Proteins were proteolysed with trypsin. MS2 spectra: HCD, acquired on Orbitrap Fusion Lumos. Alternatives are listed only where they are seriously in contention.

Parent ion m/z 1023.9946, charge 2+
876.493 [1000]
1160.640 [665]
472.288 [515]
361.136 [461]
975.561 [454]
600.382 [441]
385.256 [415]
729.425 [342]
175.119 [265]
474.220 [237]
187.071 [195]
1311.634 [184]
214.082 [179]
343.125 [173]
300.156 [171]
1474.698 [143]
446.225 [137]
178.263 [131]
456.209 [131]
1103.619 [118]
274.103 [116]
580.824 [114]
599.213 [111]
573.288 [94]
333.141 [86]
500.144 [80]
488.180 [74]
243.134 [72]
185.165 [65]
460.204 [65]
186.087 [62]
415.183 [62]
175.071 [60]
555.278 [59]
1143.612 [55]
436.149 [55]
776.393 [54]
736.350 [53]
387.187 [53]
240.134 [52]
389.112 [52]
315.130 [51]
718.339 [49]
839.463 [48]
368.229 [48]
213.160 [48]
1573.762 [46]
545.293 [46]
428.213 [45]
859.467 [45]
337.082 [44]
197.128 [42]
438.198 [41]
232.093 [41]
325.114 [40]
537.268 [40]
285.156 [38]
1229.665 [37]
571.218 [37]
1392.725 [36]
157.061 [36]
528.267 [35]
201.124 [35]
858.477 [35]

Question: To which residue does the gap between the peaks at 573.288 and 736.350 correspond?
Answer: The separation is 163.062, consistent with tyrosine (Y) at residue mass 163.063.

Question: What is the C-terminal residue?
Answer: R (arginine).

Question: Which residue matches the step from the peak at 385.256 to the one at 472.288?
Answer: The spacing comes out at 87.032. That corresponds to serine (S), residue mass 87.032.

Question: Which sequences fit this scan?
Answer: SSGEIVYC(+47.98)GQVFEKSPLR
Certainty: 0.90

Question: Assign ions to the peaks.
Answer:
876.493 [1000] y7
1160.640 [665] y10
472.288 [515] y4
361.136 [461] b4
975.561 [454] y8
600.382 [441] y5
385.256 [415] y3
729.425 [342] y6
175.119 [265] y1
474.220 [237] b5
187.071 [195] int. GE
1311.634 [184] y11
214.082 [179] b3-H2O
343.125 [173] b4-H2O
300.156 [171] int. GEI
1474.698 [143] y12
446.225 [137] a5
178.263 [131] none
456.209 [131] b5-H2O
1103.619 [118] y9
274.103 [116] int. SGE
580.824 [114] y10²⁺
599.213 [111] none
573.288 [94] b6
333.141 [86] a4
500.144 [80] int. YC(+47.98)GQ
488.180 [74] none
243.134 [72] int. EI
185.165 [65] int. IV-CO
460.204 [65] none
186.087 [62] int. GQ
415.183 [62] none
175.071 [60] b2
555.278 [59] b6-H2O
1143.612 [55] y10-NH3
436.149 [55] int. C(+47.98)GQV
776.393 [54] none
736.350 [53] b7
387.187 [53] int. SGEI
240.134 [52] none
389.112 [52] none
315.130 [51] none
718.339 [49] b7-H2O
839.463 [48] none
368.229 [48] y3-NH3
213.160 [48] int. IV
1573.762 [46] y13
545.293 [46] a6
428.213 [45] none
859.467 [45] y7-NH3
337.082 [44] int. C(+47.98)GQ
197.128 [42] none
438.198 [41] none
232.093 [41] b3
325.114 [40] none
537.268 [40] none
285.156 [38] int. GQV
1229.665 [37] none
571.218 [37] none
1392.725 [36] none
157.061 [36] b2-H2O
528.267 [35] none
201.124 [35] none
858.477 [35] y7-H2O

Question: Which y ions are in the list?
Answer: y1, y3, y4, y5, y6, y7, y8, y9, y10, y11, y12 and y13.

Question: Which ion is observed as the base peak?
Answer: The annotation at m/z 876.493 is y7, which stands for the last 7 residues (FEKSPLR), charge 1+.

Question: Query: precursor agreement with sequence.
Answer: Expected m/z 1023.9937; deviation +0.9 ppm.

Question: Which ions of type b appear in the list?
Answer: b2, b3, b4, b5, b6 and b7.